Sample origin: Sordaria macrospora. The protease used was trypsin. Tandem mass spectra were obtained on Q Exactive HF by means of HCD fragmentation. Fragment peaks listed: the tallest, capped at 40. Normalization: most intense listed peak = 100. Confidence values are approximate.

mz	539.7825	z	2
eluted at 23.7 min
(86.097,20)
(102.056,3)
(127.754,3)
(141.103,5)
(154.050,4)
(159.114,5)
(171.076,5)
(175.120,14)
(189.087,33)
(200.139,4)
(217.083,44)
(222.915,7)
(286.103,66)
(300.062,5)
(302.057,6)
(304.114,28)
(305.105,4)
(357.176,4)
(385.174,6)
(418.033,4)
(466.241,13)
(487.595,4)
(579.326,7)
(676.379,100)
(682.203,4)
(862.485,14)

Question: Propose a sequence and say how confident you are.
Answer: SESVPLGYAR
Reliability: secure, 99%

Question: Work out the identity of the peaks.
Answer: 676.379 [y6], 286.103 [b3-H2O], 217.083 [b2], 189.087 [a2], 304.114 [b3], 86.097 [imm(L/I)], 175.120 [y1], 862.485 [y8], 466.241 [y4], 579.326 [y5], 385.174 [b4-H2O], 102.056 [imm(E)]

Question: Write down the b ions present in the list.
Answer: b2 and b3.

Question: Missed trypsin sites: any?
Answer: It has none.